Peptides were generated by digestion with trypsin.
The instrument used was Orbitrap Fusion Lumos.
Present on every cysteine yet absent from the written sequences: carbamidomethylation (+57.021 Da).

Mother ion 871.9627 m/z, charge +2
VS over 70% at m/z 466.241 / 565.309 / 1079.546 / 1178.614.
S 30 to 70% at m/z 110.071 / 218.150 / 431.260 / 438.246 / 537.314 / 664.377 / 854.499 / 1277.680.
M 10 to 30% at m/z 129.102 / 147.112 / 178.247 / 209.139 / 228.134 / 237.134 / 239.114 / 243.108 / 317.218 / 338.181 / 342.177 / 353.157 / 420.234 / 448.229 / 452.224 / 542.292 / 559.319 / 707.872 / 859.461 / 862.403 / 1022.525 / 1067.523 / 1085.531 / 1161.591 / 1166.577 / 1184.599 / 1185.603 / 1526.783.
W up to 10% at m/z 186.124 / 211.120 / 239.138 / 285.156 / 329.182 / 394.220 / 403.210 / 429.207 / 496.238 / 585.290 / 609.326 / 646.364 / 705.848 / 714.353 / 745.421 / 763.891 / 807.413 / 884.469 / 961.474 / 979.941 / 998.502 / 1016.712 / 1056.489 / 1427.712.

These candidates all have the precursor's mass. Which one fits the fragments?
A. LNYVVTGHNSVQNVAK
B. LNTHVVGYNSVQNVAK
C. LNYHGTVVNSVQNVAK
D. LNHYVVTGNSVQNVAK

Option B.

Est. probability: 99%
Matched peaks: 110.071 is immonium H, 129.102 is y1-H2O, 147.112 is y1, 209.139 is internal HV-CO, 211.120 is internal TH-CO, 218.150 is y2, 228.134 is b2, 237.134 is internal HV, 239.114 is internal TH, 243.108 is internal QN, 285.156 is internal NVA, 317.218 is y3, 329.182 is b3, 338.181 is internal THV, 342.177 is internal VQN, 353.157 is internal NTH, 429.207 is internal NSVQ, 431.260 is y4, 438.246 is a4, 448.229 is b4-H2O, 452.224 is internal NTHV, 466.241 is b4, 537.314 is a5, 542.292 is y5-NH3, 559.319 is y5, 565.309 is b5, 646.364 is b6-H2O, 664.377 is b6, 707.872 is y13^2, 745.421 is y7, 859.461 is y8, 884.469 is b8, 998.502 is b9, 1022.525 is y9, 1067.523 is b10-H2O, 1079.546 is y10, 1085.531 is b10, 1161.591 is y11-NH3, 1178.614 is y11, 1184.599 is b11, 1185.603 is b11 13C, 1277.680 is y12